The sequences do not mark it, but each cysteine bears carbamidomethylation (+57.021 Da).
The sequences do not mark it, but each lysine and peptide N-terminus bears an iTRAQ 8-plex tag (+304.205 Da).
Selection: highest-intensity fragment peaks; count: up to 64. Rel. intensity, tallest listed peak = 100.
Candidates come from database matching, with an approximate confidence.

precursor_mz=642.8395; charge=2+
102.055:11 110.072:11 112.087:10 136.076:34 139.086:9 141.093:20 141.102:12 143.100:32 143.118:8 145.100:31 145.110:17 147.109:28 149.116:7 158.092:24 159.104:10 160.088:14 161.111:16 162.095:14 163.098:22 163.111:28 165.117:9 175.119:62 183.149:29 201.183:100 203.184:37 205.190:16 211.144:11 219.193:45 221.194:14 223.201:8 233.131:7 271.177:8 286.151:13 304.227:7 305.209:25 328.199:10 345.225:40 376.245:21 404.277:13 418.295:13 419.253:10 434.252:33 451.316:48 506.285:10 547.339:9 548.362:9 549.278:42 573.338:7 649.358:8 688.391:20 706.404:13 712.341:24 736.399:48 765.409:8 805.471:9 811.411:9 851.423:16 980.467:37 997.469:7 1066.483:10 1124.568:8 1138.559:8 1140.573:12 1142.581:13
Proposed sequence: EDYVEGLR
Probability correct: 99%
Theoretical neutral mass: 1283.6664 Da
Precursor error: -1.5 ppm
Protein match: Myosin light polypeptide 6 (MYL6, P60660)
Observed mass: 1283.664 Da
Order not shown by the fragments: none
Peak identities:
175.12	y_1
345.23	y_3
573.34	y_5
736.40	y_6
851.42	y_7
434.25	b_1
549.28	b_2
712.34	b_3
811.41	b_4
997.47	b_6
158.09	y_1-NH3
271.18	y_2-NH3
328.20	y_3-NH3
102.06	immonium E
112.09	immonium R-NH3
136.08	immonium Y

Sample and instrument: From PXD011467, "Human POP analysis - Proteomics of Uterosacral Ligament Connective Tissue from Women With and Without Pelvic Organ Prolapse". Biological source: Homo sapiens. Protease used: trypsin. Instrument: Q Exactive.